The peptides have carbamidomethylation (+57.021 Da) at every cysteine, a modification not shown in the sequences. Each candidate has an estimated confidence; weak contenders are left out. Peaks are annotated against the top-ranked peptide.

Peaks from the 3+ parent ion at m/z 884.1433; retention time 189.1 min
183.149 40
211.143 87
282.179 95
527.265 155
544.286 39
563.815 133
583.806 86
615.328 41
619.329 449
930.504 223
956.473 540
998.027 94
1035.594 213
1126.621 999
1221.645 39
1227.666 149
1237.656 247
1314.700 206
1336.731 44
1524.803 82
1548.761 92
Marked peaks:
- y5, 615.328
- y8 +TTL, 930.504
- y10 +PV, 1126.621
- y10 2+, 563.815
- y11 +T, 1227.666
- y12 +S, 1314.700
- y19 2+, 998.027
- b9, 956.473
- b10 2+ +P, 527.265
- b11 2+ +L, 583.806
- b12 +A, 1237.656
- b12 2+, 619.329
- b13 +V, 1336.731
- b15 +ST, 1524.803
- internal PL-CO, 183.149
- internal PL, 211.143
- internal PLA, 282.179
Peptide call: GLITDRNGEPLAVSTPVTTLWANPK [90%]
Theoretical neutral mass: 2649.4126 Da
Bonds covered: 10 of 24
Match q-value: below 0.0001
Organism: Pseudomonas putida
Measured neutral mass: 2649.408 Da

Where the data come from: The sample under study is from Pseudomonas putida KT2440. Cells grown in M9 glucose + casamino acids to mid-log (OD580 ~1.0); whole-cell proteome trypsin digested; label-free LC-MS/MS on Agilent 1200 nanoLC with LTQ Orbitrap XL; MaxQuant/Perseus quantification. Recorded for this sample: strain: PaW85 (KT2440 isogenic); material: whole cells; genotype: truA deletion; medium: M9 glucose + casamino acids; time: mid-log phase. Enzymatic digestion was performed using trypsin. These spectra were measured on LTQ Orbitrap XL.